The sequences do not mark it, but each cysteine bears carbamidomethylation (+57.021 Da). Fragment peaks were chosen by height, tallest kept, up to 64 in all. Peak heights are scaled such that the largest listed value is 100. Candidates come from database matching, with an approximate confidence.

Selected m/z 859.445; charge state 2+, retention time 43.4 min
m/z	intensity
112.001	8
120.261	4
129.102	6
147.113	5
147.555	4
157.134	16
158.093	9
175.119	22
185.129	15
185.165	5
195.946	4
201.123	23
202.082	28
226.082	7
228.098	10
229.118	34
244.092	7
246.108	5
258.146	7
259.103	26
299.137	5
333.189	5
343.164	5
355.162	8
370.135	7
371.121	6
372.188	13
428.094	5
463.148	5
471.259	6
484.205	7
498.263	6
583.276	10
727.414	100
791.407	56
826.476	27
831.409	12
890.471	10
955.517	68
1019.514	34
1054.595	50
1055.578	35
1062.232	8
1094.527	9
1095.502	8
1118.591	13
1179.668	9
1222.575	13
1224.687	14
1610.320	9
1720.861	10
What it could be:
#1 VENSGLVEVPM[+15.9949]GTTLR - 0.90
Modifications: oxidation on M11 | Explained intensity: 64% | Bond coverage: 7 of 15 | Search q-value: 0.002
Peak labels:
y1-NH3	158.09
y1	175.12
a2	201.12
b2	229.12
SGL internal	258.15
NSG internal	259.10
b3	343.16
NSGL internal	372.19
b6-NH3	583.28
y7-CH4SO	727.41
y7	791.41
y8-CH4SO	826.48
y8	890.47
y9-CH4SO	955.52
y9	1019.51
y10-CH4SO	1054.60
y10	1118.59
y12-CH4SO	1224.69

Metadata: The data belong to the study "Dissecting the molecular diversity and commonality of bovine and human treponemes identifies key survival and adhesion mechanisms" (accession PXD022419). Recorded for this sample: organism: Treponema pedis; material: cell pellet. Protein cleavage by trypsin. The instrument used was Q Exactive.